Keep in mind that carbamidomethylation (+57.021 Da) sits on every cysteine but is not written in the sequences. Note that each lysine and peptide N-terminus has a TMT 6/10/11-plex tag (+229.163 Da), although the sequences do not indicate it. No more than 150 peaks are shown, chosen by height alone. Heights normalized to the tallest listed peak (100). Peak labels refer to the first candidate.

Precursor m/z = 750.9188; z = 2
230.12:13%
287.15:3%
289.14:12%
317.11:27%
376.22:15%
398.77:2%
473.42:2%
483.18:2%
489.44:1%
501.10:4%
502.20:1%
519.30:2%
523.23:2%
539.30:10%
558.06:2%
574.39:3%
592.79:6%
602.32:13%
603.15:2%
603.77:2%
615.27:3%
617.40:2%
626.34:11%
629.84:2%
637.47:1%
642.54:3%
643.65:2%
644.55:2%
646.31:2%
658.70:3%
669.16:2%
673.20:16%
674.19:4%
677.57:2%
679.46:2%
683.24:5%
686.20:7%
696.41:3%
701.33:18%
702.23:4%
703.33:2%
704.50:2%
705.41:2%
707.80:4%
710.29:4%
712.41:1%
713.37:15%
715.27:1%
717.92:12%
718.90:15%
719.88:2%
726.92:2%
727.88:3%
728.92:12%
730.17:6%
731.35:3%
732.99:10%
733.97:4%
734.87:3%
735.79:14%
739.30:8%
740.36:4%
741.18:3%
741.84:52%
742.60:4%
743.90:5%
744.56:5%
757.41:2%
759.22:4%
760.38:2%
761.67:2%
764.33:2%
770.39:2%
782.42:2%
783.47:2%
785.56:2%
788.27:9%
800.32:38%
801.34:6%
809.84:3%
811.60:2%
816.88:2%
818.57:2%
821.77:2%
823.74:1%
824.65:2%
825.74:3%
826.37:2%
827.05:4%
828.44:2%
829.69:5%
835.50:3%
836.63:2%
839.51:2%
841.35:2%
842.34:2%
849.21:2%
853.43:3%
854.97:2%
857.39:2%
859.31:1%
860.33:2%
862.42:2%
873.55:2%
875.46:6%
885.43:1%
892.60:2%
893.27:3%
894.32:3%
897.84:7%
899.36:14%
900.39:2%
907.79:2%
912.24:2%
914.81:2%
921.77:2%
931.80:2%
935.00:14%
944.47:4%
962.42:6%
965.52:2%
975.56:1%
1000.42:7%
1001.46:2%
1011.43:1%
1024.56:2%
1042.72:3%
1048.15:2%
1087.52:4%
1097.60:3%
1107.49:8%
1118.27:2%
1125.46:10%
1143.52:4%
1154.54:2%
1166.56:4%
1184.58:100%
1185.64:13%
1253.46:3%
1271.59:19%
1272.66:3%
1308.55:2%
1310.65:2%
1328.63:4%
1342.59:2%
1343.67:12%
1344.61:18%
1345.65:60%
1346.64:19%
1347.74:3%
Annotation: 289.14 is a1 | 317.11 is b1 | 376.22 is y1 | 539.30 is y2 | 592.79 is y9^2+ | 602.32 is b4 | 603.15 is b4 isotope | 626.34 is y3 | 683.24 is b5-H2O | 696.41 is y4-NH3 | 701.33 is b5 | 702.23 is b5 isotope | 713.37 is y4 | 741.84 is precursor-H2O^2+ | 770.39 is b6-H2O | 782.42 is y5-H2O | 788.27 is b6 | 800.32 is y5 | 801.34 is y5 isotope | 875.46 is b7 | 899.36 is y6 | 900.39 is y6 isotope | 944.47 is b8-H2O | 962.42 is b8 | 1000.42 is y7 | 1001.46 is y7 isotope | 1087.52 is y8 | 1107.49 is b9-H2O | 1125.46 is b9 | 1166.56 is y9-H2O | 1184.58 is y9 | 1185.64 is y9 isotope
Best candidate: SPSTVSSSYK
Confidence: almost certain
Mods: only the fixed ones
Elemental formula: C60[13C]8H111N13[15N]2O22
Calculated monoisotopic mass: 1499.8237 Da
Backbone bonds with an ion: 9 of 9
Protein: Neurofilament medium polypeptide (NEFM, P07197)
Position in protein: 44-53
Observed mass: 1499.823 Da
Peptide ends: one end was not made by the enzyme
Order not shown by the fragments: none

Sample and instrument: The sample under study is from Homo sapiens. The protein sample was treated with trypsin for digestion. Run on Orbitrap Fusion, fragmented with CID. Fragments were measured at unit resolution, so match them within 0.5 m/z.